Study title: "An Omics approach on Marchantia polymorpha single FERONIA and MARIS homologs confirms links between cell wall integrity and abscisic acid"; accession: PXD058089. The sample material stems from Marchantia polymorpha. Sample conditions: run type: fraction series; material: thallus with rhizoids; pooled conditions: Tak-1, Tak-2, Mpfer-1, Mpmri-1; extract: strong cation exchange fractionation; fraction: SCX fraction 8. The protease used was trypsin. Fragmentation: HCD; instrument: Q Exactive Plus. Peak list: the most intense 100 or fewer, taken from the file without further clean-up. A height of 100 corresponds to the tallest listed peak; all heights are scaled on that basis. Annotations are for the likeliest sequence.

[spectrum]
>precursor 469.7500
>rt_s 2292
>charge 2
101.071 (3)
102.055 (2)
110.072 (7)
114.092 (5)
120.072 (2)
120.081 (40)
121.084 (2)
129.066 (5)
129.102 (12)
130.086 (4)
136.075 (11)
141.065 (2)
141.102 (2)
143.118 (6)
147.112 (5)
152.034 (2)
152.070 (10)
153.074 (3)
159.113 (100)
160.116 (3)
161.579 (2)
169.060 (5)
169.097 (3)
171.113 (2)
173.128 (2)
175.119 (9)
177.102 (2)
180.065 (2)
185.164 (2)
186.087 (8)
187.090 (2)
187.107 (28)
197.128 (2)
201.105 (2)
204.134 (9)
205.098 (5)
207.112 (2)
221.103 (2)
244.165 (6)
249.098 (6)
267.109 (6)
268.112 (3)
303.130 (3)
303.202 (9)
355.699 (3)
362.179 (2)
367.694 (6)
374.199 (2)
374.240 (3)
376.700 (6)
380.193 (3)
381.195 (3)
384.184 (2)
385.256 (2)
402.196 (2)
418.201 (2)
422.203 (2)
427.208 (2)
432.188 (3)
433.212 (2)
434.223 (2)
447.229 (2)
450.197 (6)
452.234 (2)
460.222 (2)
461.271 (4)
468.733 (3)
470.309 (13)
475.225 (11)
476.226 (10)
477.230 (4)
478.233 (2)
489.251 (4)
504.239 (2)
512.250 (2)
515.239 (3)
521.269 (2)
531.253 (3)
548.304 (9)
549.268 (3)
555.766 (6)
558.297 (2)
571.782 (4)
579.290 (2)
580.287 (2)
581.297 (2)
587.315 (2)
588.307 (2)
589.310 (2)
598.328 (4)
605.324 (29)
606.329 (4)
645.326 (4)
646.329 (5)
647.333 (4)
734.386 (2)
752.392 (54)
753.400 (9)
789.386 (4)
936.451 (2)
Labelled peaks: 147.112 is y_1; 204.134 is y_2; 303.202 is y_3; 374.240 is y_4; 461.271 is y_5; 548.304 is y_6; 605.324 is y_7; 752.392 is y_8; 376.700 is y_8^2; 187.107 is b_2; 129.102 is y_1-18; 130.086 is y_1-17; 587.315 is y_7-18; 734.386 is y_8-18; 367.694 is y_8-18^2; 169.097 is b_2-18; 460.222 is b_5-18; 159.113 is a_2; 143.118 is internal-AV-28; 171.113 is internal-AV; 177.102 is internal-FG-28; 205.098 is internal-FG; 303.130 is internal-GSSA; 120.081 is immonium F; 121.084 is immonium F isotope; 160.116 is a_2 isotope; 606.329 is y_7 isotope; 753.400 is y_8 isotope
Candidate: SVFGSSAVGK
Match confidence: 0.99
Modifications: none | Chemical formula: C41H67N11O14 | Precursor error: -1.5 ppm | Matched intensity: 58% | Backbone bonds with an ion: 8 of 9 | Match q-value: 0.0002